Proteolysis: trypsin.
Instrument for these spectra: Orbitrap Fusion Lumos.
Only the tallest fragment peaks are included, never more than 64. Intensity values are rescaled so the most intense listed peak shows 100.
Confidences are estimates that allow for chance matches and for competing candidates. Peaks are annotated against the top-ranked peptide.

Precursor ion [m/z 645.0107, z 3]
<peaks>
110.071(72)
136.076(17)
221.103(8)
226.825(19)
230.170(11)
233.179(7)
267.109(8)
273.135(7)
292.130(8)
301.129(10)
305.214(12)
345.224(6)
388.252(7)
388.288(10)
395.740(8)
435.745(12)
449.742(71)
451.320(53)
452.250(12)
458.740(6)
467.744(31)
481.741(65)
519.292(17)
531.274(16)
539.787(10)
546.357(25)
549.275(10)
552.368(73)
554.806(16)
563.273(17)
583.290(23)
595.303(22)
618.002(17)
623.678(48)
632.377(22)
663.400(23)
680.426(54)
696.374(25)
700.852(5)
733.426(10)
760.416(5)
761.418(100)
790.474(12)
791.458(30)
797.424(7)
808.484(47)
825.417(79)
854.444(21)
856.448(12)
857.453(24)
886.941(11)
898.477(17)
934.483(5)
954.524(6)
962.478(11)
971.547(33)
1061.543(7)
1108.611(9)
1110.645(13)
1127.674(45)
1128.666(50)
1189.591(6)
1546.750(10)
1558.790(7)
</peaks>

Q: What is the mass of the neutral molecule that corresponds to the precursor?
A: Using (m/z − 1.00728) × 3, the mass is 1932.010 Da.

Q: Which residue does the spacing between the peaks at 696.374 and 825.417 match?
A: Difference 129.043, in line with glutamate (E) (residue mass 129.043).

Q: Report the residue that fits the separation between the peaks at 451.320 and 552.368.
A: Peak-to-peak difference 101.048; matches threonine (T), residue mass 101.048.

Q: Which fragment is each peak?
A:
451.320  y1 +K(+304.21)
552.368  y2 +T
680.426  y3 +Q
808.484  y4 +Q
971.547  y5 +Y
1108.611  y6 +H
554.806  y6^2+
452.250  b1 +(+304.21)-M(+15.99)
583.290  b2 +M
696.374  b3 +L
825.417  b4 +E
962.478  b5 +H
481.741  b5^2+
563.273  b6^2+ +Y
663.400  y3-NH3
790.474  y4-H2O
791.458  y4-NH3
395.740  y4-H2O^2+
954.524  y5-NH3
519.292  b2-CH4SO
632.377  b3-CH4SO
761.418  b4-CH4SO
898.477  b5-CH4SO
1061.543  b6-CH4SO
1189.591  b7-CH4SO
797.424  a4
934.483  a5
623.678  prec-CH4SO^3+
267.109  internal EH
273.135  internal HY-CO
292.130  internal YQ
301.129  internal HY
110.071  immonium H
136.076  immonium Y
305.214  tag ion

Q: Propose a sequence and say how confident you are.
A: (+304.21)-M(+15.99)MLEHYQQTK(+304.21) (prob. 98%)

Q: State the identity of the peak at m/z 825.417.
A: Ion: b4. m/z: 825.417. Corresponds to the first 4 residues (MMLE), charge 1+.

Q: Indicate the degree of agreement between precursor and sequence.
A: The theoretical m/z is 645.0104, which gives an error of +0.4 ppm.

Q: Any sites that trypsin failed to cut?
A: Zero missed sites.